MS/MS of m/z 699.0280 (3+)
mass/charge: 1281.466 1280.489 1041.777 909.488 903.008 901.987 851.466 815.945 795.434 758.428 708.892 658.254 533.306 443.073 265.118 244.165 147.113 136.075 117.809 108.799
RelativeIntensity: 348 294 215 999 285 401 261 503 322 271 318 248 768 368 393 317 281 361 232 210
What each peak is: 136.08 [immonium Y]; 147.11 [y1]; 244.17 [y2]; 265.12 [a2]; 708.89 [y13++]; 758.43 [y14++]; 815.95 [y15++]; 851.47 [y16++]; 901.99 [y17++]
Peptide: EYTADVQNFVDKGLISAPK (very likely, 90%)
Molecular formula: C94H147N23O31
Mass error: -0.6 ppm
Intensity explained: 42%
Bonds covered: 7 of 18
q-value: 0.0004
Protein's organism: Eubacterium maltosivorans

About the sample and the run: This one is from Eubacterium maltosivorans. Sample details: material: cells; medium: basal medium with 2.5 g/L peptone and 2.5 g/L yeast extract; time: late exponential phase. Proteins were subjected to digestion with trypsin. Instrument: Orbitrap Exploris 480; fragmentation: HCD.